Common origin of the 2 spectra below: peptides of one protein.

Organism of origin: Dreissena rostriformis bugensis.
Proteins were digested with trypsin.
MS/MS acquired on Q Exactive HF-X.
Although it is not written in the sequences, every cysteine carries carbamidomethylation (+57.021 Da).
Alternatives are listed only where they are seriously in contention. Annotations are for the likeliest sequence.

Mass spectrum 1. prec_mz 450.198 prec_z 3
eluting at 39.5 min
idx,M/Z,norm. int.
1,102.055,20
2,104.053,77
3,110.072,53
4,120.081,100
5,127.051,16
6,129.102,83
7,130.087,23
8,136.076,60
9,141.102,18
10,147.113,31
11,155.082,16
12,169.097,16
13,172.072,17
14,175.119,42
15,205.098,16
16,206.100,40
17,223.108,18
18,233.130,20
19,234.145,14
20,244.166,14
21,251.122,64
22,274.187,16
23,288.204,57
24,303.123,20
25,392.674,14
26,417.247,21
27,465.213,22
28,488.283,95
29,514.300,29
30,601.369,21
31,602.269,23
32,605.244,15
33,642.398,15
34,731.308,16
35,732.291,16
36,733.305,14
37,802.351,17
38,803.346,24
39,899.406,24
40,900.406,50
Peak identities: 147.113 (y1 +K); 234.145 (y2 +S); 465.213 (y4 +CA); 602.269 (y5 +H); 731.308 (y6 +E); 802.351 (y7 +A); 899.406 (y8 +P); 129.102 (y1-H2O); 130.087 (y1-NH3); 392.674 (y7-H2O(2+)); 251.122 (a2); 102.055 (Imm-E); 104.053 (Imm-M); 110.072 (Imm-H); 120.081 (Imm-F)
Potential peptides:
1. MFGNPAEHCASK (99%)

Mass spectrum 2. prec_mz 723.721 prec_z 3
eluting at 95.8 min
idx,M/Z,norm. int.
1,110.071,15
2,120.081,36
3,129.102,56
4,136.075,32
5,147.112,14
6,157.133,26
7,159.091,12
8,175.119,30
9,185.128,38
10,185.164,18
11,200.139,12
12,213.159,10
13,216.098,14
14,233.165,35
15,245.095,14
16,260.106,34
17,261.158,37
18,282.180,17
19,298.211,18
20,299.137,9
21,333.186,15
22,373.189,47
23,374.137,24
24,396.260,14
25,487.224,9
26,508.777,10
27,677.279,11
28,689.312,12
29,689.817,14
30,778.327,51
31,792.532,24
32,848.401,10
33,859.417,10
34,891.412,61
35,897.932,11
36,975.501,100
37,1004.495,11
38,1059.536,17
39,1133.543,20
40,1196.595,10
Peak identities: 175.119 (y1 +R); 333.186 (y3 +SA); 677.279 (y6 +NDD); 778.327 (y7 +T); 891.412 (y8 +I); 1004.495 (y9 +I); 1133.543 (y10 +E); 689.312 (y12(2+) +PM(ox)); 185.128 (b2 +IA); 298.211 (b3 +L); 792.532 (b8); 216.098 (y4-NH3(2+)); 157.133 (a2); 374.137 (int PM(ox)E); 396.260 (int KPGI); 689.817 (y12(2+) M+1)
Potential peptides:
1. IALVKPGIPM(ox)EIITNDDSAR (99%)

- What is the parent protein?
  Hypoxia up-regulated protein 1 (DPMN_127647, A0A9D4GY04, Dreissena polymorpha).

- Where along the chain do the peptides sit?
  IALVKPGIPMEIITNDDSAR (38-57), MFGNPAEHCASK (71-82).

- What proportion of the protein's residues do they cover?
  covered=32; length=1013 residues; coverage=3%